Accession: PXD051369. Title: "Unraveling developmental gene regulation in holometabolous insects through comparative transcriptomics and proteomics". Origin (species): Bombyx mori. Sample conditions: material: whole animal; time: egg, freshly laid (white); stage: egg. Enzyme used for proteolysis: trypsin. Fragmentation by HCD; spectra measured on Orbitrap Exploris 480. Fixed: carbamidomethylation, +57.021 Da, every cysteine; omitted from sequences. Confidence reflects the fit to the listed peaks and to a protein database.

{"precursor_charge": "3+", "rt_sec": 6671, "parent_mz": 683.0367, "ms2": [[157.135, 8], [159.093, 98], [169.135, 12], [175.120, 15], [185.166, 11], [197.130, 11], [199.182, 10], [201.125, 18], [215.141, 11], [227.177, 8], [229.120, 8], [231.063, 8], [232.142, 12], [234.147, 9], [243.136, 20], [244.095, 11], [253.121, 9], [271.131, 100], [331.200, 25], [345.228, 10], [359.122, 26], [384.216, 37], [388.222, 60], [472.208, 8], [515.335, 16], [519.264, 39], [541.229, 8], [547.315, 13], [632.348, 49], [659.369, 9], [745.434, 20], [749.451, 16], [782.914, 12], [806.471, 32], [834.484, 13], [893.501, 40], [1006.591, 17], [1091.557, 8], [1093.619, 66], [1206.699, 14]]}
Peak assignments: b2+ at 271.131, y11+ at 1093.619, y9+ at 893.501, b3+ at 384.216, y8+ at 806.471, int DDQ at 359.122, a2+ at 243.136, int IS at 201.125, y10+ at 1006.591, y5+ at 515.335, y7+ at 749.451, y1+ at 175.120, y12+ at 1206.699, y11++ at 547.315, y2+ at 232.142, y15++ at 782.914, int DQ at 244.095, int II-CO at 199.182, y3+ at 345.228, y13-NH3++ at 659.369, b2-H2O+ at 253.121, int DL at 229.120, int DDQI at 472.208, int II at 227.177, int DD at 231.063
Call: (ac)-IDLVDDQISLSGPHGIIGR
Confidence: 85%
Theoretical neutral mass: 2046.0746 Da
Mass error: +6.7 ppm
Cleavages seen: 13 of 18